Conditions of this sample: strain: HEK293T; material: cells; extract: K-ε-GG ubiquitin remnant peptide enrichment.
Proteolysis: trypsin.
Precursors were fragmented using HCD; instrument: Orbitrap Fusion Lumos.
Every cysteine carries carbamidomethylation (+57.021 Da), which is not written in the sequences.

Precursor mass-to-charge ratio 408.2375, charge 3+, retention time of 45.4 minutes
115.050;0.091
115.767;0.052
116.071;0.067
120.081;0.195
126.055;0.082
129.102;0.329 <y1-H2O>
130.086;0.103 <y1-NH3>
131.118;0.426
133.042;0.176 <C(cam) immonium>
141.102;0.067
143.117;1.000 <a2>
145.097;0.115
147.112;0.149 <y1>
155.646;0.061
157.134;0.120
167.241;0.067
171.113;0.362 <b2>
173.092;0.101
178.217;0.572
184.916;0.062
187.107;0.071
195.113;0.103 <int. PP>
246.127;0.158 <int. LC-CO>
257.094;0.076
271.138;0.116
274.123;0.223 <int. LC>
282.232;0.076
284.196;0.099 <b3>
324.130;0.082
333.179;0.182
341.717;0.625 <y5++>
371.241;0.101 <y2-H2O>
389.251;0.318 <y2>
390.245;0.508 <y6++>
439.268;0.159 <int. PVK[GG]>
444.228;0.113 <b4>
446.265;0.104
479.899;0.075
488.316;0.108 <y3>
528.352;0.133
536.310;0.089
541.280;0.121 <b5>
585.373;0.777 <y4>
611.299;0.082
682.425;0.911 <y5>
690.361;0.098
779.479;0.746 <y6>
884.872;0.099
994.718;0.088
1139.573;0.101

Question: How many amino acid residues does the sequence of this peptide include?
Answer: 10 residues in total.

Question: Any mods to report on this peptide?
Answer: Yes, a diglycine remnant of ubiquitin on K9.

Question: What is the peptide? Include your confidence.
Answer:
1) AVLCPPPVK[GG]K: 99%

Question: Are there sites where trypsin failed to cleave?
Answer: Missed sites: 0.

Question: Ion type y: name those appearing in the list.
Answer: y1, y2, y3, y4, y5 and y6.

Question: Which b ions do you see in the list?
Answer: b2, b3, b4 and b5.

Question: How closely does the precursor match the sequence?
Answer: m/z (calc) = 408.2374; error = +0.3 ppm.